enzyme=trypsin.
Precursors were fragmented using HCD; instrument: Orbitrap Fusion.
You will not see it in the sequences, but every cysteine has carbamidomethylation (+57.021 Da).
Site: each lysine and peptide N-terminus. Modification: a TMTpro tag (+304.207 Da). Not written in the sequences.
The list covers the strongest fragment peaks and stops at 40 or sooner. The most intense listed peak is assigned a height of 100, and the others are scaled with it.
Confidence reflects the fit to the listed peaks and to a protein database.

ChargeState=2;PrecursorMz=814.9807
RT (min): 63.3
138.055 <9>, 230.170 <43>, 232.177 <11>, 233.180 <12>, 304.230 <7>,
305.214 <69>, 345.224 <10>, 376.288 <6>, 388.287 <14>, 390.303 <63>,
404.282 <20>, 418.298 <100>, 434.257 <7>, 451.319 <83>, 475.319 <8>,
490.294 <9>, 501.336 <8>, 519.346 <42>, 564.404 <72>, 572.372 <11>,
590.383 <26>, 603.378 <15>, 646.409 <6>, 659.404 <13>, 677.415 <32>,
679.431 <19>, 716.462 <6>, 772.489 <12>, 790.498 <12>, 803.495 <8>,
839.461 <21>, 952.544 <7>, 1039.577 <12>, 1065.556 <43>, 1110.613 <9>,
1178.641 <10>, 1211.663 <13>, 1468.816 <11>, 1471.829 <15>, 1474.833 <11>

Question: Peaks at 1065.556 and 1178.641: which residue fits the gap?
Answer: Here the gap is 113.085, a match for leucine or isoleucine (L/I) with its residue mass of 113.084.

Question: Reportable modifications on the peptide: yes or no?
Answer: No modifications to list.

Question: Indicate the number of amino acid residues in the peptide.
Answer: Number of residues: 9.

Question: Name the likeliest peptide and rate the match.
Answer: ITASLCDLK
Certainty: 99%
Competing matches: -

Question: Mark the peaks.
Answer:
305.214: whole tag
390.303: a1
418.298: b1
451.319: y1
501.336: b2-18
519.346: b2
564.404: y2
572.372: b3-18
590.383: b3
659.404: b4-18
677.415: b4
679.431: y3
772.489: b5-18
790.498: b5
839.461: y4
952.544: y5
1039.577: y6
1065.556: b7
1110.613: y7
1178.641: b8
1211.663: y8

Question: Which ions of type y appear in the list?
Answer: y1, y2, y3, y4, y5, y6, y7 and y8.

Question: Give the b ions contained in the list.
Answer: b1, b2, b3, b4, b5, b7 and b8.

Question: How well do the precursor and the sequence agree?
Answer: +0.3 ppm, based on a calculated m/z of 814.9805.

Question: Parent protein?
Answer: Hydroxymethylglutaryl-CoA synthase, cytoplasmic (Hmgcs1, P17425), residues 401 to 409.